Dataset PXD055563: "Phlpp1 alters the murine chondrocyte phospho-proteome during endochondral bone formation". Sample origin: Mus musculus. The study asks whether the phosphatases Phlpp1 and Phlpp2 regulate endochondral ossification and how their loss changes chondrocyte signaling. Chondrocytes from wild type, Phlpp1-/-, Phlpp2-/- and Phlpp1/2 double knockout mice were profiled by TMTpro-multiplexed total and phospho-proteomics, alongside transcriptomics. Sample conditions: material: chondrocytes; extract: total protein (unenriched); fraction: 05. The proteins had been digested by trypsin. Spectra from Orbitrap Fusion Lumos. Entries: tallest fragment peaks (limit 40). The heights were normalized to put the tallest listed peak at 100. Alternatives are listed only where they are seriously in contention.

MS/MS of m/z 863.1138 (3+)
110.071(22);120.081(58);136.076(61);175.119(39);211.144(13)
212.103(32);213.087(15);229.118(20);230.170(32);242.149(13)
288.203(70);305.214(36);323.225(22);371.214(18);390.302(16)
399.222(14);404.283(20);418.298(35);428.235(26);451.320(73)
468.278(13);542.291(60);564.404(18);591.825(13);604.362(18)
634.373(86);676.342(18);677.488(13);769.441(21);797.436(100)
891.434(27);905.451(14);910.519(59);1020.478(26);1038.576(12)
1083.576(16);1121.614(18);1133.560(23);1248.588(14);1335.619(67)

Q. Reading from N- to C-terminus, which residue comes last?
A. R (arginine).

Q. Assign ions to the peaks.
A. 175.119 -> y1 +R, 288.203 -> y2 +L, 676.342 -> y5 +C[+57.0215]LD, 891.434 -> y7 +TN, 1020.478 -> y8 +E, 1133.560 -> y9 +L, 1248.588 -> y10 +D, 1335.619 -> y11 +S, 418.298 -> b1 +[+304.2071]-I, 634.373 -> b3 +SE, 797.436 -> b4 +Y, 910.519 -> b5 +L, 1038.576 -> b6 +Q, 1121.614 -> b7-H2O, 390.302 -> a1, 769.441 -> a4, 229.118 -> int(DL), 242.149 -> int(LQ), 136.076 -> immonium Y, 305.214 -> whole tag

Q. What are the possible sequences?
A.
1. [+304.2071]-ISEYLQTISDLETNC[+57.0215]LDLR (99%)

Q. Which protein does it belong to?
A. Autophagy-related protein 16-1 (Atg16l1, Q8C0J2), residues 131 to 149.

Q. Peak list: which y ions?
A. y1, y2, y5, y7, y8, y9, y10 and y11.